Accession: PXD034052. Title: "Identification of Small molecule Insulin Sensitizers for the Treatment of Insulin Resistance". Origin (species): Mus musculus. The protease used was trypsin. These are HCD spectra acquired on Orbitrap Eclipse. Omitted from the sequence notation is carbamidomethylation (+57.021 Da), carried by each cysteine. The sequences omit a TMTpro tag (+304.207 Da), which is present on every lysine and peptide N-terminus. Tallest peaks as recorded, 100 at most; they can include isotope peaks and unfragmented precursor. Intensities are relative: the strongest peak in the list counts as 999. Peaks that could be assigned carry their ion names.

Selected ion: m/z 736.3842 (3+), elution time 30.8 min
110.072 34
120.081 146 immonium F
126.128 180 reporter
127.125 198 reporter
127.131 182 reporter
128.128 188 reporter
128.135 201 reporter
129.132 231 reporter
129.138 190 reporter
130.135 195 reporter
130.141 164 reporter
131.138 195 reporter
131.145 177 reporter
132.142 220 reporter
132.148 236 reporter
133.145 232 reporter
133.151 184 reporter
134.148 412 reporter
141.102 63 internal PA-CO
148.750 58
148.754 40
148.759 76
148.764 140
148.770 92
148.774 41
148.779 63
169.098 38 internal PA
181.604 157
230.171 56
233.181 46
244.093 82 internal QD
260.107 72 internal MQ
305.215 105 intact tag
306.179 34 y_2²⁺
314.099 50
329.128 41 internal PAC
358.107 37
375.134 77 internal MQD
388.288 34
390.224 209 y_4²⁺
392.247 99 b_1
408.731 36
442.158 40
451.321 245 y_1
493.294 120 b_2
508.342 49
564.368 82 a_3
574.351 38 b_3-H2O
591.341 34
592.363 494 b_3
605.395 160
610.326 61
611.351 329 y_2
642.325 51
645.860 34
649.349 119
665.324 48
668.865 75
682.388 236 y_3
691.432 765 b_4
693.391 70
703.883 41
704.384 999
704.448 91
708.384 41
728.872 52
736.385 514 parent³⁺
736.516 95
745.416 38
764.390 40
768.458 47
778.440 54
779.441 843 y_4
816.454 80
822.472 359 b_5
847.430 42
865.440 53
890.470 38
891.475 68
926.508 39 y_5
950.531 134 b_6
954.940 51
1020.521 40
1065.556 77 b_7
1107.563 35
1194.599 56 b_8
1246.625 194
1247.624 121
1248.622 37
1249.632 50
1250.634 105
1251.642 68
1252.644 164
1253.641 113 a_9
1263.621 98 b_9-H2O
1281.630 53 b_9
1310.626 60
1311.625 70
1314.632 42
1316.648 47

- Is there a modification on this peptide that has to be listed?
  Negative.

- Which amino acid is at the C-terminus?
  Lysine, i.e. K.

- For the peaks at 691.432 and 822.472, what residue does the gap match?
  It works out to 131.040, which fits methionine (M) (residue mass 131.040).

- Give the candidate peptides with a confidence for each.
  STVVMQDESFPACK
ID confidence: near certain, 99%